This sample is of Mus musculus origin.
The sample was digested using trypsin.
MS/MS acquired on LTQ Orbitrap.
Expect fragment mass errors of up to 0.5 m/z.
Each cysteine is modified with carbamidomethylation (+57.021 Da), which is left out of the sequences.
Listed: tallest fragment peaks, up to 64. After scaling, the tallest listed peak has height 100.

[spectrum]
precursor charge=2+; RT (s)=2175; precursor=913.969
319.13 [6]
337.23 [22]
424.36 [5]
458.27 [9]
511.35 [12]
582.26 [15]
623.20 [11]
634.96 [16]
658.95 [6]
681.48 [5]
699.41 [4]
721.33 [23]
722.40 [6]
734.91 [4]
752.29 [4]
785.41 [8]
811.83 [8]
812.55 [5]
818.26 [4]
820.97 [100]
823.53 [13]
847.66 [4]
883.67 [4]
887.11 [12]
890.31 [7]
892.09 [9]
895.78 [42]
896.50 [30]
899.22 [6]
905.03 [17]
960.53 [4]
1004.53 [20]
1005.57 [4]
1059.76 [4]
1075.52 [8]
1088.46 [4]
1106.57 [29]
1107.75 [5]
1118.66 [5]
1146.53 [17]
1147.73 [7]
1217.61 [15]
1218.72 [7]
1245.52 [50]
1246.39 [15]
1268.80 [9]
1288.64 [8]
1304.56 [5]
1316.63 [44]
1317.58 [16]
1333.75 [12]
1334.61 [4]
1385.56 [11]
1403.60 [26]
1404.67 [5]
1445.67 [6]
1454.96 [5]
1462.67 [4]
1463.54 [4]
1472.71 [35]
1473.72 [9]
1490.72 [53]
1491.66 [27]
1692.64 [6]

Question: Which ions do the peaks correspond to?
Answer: y3 +PSK(+6) 337.23 | y4 +S 424.36 | y5 +S 511.35 | y6 +A 582.26 | y7 +V 681.48 | y8 +A 752.29 | y9 +A 823.53 | y12 +PGE 1106.57 | y13 +R(+6) 1268.80 | y13++ 634.96 | y14++ +E 699.41 | y15++ +A 734.91 | y17++ +AT 820.97 | b7 721.33 | b8 +P 818.26 | b10 +GE 1004.53 | b11 +A 1075.52 | b12 +A 1146.53 | b13 +V 1245.52 | b13++ 623.20 | b14 +A 1316.63 | b14++ 658.95 | b15 +S 1403.60 | b16 +S 1490.72 | y3-H2O 319.13 | y12-H2O 1088.46 | b15-H2O 1385.56 | b16-H2O 1472.71 | a13 1217.61 | a14 1288.64 | a16 1462.67 | y16++ or b17-H2O++ 785.41 | precursor-H2O++ 905.03 | b7 isotope 722.40 | b10 isotope 1005.57 | y12 isotope 1107.75 | b12 isotope 1147.73 | b13 isotope 1246.39 | b14 isotope 1317.58 | b15 isotope 1404.67 | b16 isotope 1491.66

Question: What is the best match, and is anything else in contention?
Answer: GEATAER(+6)PGEAAVASSPSK(+6)
Posterior probability: 0.99

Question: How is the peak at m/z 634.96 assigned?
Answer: The peak at m/z 634.96 comes from y13++, that is, the last 13 residues (RPGEAAVASSPSK), charge 2+.

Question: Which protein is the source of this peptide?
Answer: Myristoylated alanine-rich C-kinase substrate (Marcks, P26645), residues 12 to 30.

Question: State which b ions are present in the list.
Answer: b7, b8, b10, b11, b12, b13, b14, b15 and b16.

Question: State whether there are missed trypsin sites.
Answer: No missed sites.